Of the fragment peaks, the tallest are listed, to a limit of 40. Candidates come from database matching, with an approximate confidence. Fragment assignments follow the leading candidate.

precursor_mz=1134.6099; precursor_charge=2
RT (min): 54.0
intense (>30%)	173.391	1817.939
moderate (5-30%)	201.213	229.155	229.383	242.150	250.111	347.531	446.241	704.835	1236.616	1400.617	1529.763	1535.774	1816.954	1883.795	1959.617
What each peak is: 446.241 is y4; 1816.954 is y17; 242.150 is b2; 1236.616 is y11; 1535.774 is y14
Plausible peptides:
1. IQPLPALEAVMDGFQVLPMAK (confidence 0.90)
Monoisotopic mass: 2267.2058 Da | Organism: Ferrimicrobium acidiphilum | Termini: one end was not made by the enzyme

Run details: Species sampled: Ferrimicrobium acidiphilum DSM 19497. The sample: run type: fraction series; strain: DSM 19497; material: cells; fraction: basic reverse phase fraction 06. The digesting enzyme was trypsin. How were the spectra acquired? On Orbitrap Fusion, using HCD.